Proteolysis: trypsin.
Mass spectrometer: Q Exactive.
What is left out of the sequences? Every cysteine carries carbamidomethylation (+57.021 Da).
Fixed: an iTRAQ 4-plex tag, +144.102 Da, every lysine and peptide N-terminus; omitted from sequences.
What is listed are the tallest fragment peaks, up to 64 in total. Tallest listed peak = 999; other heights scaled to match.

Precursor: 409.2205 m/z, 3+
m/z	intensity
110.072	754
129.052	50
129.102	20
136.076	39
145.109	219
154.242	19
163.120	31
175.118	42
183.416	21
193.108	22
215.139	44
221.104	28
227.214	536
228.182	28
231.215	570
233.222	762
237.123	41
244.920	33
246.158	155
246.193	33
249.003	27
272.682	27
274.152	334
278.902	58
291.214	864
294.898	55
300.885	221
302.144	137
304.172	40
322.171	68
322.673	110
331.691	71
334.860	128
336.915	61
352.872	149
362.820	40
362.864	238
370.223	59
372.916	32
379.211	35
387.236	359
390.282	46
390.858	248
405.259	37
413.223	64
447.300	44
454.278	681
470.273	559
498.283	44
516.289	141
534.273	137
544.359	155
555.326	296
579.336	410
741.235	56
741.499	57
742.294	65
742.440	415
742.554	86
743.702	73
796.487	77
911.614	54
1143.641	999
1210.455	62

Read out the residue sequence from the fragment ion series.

The precursor at m/z 409.2205, charge 3+, has a neutral mass of 1224.640 Da.

y series from the C-terminal end, starting value H2O + H+ (19.018):
y1 291.214: +272.196 = K(+144.10)
y2 454.278: +163.064 = Y
y3 555.326: +101.048 = T
From the end of the y ladder to the whole peptide (MH+): 670.32 = a gap of unknown composition

b series read N-terminus first; origin at a proton (1.007):
b1 274.152: +273.145 = E with the terminal +144.10
b2 387.236: +113.084 = L/I
b3 534.273: +147.037 = M(+15.99)

Across the two ladders, b 534.273 to the complement of y 555.326: 137.06 = H

Sequence matched: ELM[Oxidation]HTYK (theoretical mass 1224.642 Da). Note that the steps do not separate L from I.

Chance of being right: 0.99
What each peak is:
  291.214 y1
  454.278 y2
  555.326 y3
  274.152 b1
  387.236 b2
  534.273 b3
  470.273 b3-CH4SO
  246.158 a1
  110.072 immonium H
  136.076 immonium Y
  145.109 intact tag